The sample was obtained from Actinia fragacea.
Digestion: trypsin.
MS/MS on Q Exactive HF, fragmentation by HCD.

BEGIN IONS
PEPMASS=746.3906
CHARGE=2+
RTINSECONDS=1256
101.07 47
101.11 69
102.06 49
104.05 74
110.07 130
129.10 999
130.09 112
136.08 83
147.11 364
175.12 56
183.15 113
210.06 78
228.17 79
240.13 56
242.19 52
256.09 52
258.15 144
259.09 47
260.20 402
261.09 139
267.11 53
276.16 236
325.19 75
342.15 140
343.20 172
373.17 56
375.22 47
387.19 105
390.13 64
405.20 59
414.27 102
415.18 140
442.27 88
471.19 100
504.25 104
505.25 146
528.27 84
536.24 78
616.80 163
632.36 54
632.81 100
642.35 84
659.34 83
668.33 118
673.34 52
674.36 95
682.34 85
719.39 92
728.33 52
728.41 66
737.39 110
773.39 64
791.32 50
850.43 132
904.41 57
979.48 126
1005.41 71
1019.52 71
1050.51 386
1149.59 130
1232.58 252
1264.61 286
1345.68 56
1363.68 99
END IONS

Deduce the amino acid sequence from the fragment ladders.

Taking the precursor at m/z 746.3906 with its charge of 2+, we get a neutral mass of 1490.767 Da.

y series, read from the C-terminus, beginning at water plus a proton (19.018):
y1 147.11: +128.09 = K
y2 260.20: +113.09 = L/I
y3 375.22: +115.02 = D
y5 632.36: +257.14 = possibly E + K, or R + T
y6 719.39: +87.03 = S
y7 850.43: +131.04 = M
y8 979.48: +129.05 = E
y9 1050.51: +71.03 = A
y10 1149.59: +99.08 = V
y11 1264.61: +115.02 = D
y12 1363.68: +99.07 = V
Last y ion to whole peptide (MH+): 128.09 = K

b ladder, starting at 1.007 for a proton, read from the N-terminus:
b2 228.17: +227.16 = possibly K + V
b3 343.20: +115.03 = D
b4 442.27: +99.07 = V
b6 642.35: +200.08 = possibly A + E
b7 773.39: +131.04 = M
b? 1232.58: +459.19 = a gap, not read here
b? 1345.68: +113.10 = L/I
What remains between the final b ion and the whole peptide (MH+, less water)? 128.08 = K

That gives KVDVAEMS<gap 257.14>DLK; these steps do not settle the rest. L stands for leucine or isoleucine, which have the same mass.

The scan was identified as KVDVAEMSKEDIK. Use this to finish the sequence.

257.14: KE, 257.138 by calculation
Whole peptide: calculated 1490.765 Da, measured 1490.767.

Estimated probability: 99%
Interpreted peaks: a1 (101.11); imm. E (102.06); imm. M (104.05); y1-H2O (129.10); y1-NH3 (130.09); y1 (147.11); b2 (228.17); internal-KE-H2O (240.13); y2-H2O (242.19); internal-KE (258.15); y2 (260.20); internal-EM (261.09); b3-H2O (325.19); b3 (343.20); internal-KED (373.17); y3 (375.22); a4 (414.27); internal-DVAE (415.18); b4 (442.27); b11++ (616.80); y5 (632.36); y11++ (632.81); b6 (642.35); b12++ (673.34); y12++ (682.34); y6 (719.39); parent-H2O++ (737.39); b7 (773.39); y7 (850.43); y8 (979.48); y9 (1050.51); y10 (1149.59); b11 (1232.58); y11 (1264.61); b12 (1345.68); y12 (1363.68)